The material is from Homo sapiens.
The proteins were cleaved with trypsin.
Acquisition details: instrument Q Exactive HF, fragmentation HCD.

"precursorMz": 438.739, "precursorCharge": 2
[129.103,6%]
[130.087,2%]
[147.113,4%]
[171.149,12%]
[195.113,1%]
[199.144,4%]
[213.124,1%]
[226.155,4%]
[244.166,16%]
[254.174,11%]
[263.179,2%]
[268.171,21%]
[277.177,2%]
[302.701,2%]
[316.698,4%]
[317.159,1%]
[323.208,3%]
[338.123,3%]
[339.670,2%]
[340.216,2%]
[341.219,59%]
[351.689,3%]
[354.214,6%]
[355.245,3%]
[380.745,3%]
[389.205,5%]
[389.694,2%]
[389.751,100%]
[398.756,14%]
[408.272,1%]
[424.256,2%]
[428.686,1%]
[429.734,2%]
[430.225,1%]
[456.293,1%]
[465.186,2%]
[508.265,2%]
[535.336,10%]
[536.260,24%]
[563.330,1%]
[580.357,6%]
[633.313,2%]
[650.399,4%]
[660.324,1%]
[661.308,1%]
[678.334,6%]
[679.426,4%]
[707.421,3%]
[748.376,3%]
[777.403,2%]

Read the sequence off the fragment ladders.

For the precursor at m/z 438.739 in charge state 2+, the neutral mass is 875.463 Da.

Starting from water plus a proton (19.018), the y series reads from the C-terminus:
y1 147.113: +128.095 = K
y2 244.166: +97.053 = P
y3 341.219: +97.053 = P
y ion 678.334: +337.115 = a gap (residues unknown)
y ion 777.403: +99.069 = V
From the last y ion to the whole peptide (MH+): 99.07 = V

For the b series, read from the N-terminus and start from a proton (1.007):
b2 199.144: +198.137 = maybe V + V
b3 355.245: +156.101 = R
b4 536.260: +181.015 = T(+79.97)
b5 633.313: +97.053 = P
Between the last b ion and the whole peptide (MH+ - H2O): 225.15 = a mass that would fit K + P

So the match is VVRT[Phospho]PPK, and its mass works out to 875.463 Da.

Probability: 99%
Fragment ions:
* 147.113 = y1
* 244.166 = y2
* 341.219 = y3
* 678.334 = y5
* 339.670 = y5 2+
* 777.403 = y6
* 389.205 = y6 2+
* 199.144 = b2
* 355.245 = b3
* 536.260 = b4
* 633.313 = b5
* 317.159 = b5 2+
* 129.103 = y1-H2O
* 130.087 = y1-NH3
* 226.155 = y2-H2O
* 323.208 = y3-H2O
* 424.256 = y4-H3PO4
* 580.357 = y5-H3PO4
* 660.324 = y5-H2O
* 661.308 = y5-NH3
* 679.426 = y6-H3PO4
* 340.216 = y6-H3PO4 2+
* 535.336 = b5-H3PO4
* 268.171 = b5-H3PO4 2+
* 316.698 = b6-H3PO4 2+
* 171.149 = a2
* 508.265 = a4
* 389.751 = parent-H3PO4 2+
* 429.734 = parent-H2O 2+
* 430.225 = parent-NH3 2+
* 195.113 = int PP
* 338.123 = int RT[Phospho]